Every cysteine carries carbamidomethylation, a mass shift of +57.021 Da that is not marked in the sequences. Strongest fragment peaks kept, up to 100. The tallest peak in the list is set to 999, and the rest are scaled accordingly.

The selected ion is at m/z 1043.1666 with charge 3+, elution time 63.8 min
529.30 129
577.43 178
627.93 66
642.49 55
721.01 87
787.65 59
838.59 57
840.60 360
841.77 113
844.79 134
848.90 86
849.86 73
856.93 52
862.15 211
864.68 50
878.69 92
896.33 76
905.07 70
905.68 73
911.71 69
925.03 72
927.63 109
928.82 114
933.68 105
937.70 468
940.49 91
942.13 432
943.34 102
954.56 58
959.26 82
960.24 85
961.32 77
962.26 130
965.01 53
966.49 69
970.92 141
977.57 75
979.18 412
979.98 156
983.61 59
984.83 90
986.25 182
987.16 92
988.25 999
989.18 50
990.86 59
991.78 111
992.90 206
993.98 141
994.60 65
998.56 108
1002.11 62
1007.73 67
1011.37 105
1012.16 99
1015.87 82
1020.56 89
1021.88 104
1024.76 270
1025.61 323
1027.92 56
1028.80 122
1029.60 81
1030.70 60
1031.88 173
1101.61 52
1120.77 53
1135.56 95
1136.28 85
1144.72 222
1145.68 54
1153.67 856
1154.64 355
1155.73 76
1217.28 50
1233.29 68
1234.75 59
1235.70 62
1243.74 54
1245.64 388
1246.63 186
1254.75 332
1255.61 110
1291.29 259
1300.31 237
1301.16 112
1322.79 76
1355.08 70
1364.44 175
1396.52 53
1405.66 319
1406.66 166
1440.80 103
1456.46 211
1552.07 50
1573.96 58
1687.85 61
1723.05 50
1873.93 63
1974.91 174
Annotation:
mz,ion
529.30,y5
642.49,y6
840.60,y8
927.63,y9
1153.67,y11
577.43,y11 2+
1254.75,y12
627.93,y12 2+
1440.80,y13
721.01,y13 2+
1723.05,y16
862.15,y16 2+
942.13,y17 2+
991.78,y18 2+
1245.64,b11
1405.66,b12
787.65,b14 2+
1687.85,b15
844.79,b15 2+
1873.93,b16
937.70,b16 2+
1974.91,b17
988.25,b17 2+
1144.72,b20 2+
1243.74,b22 2+
1300.31,b23 2+
1364.44,b24 2+
1456.46,b26 2+
979.18,b17-H2O 2+
1234.75,b22-H2O 2+
1291.29,b23-H2O 2+
1135.56,b20-H2O 2+ or y11-H2O
841.77,y8 13C
1154.64,y11 13C
1246.63,b11 13C
1255.61,y12 13C
1406.66,b12 13C
Best hit: AFQFVETHGEVCPANWTPESPTIKPSPT
Est. probability: 0.99
Mods: only the fixed ones; Share of listed intensity explained: 59%; Bond coverage: 13 of 27; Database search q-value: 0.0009; Precursor neutral mass: 3126.478 Da; Specificity: one end was not made by the enzyme; Residues the ladder does not order: A1-E10, P13-A14, P18-E19, P21-T22, P25-S26, P27-T28

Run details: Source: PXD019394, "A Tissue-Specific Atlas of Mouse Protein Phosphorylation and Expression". This sample is of Mus musculus origin. Sample conditions: run type: fraction series; material: brain; extract: whole proteome, in-gel tryptic digest; fraction: 11. Protein digestion was performed with trypsin. Peptides were fragmented with CID and the spectra were recorded on LTQ Orbitrap. MS2 resolution: low (0.5 m/z tolerance).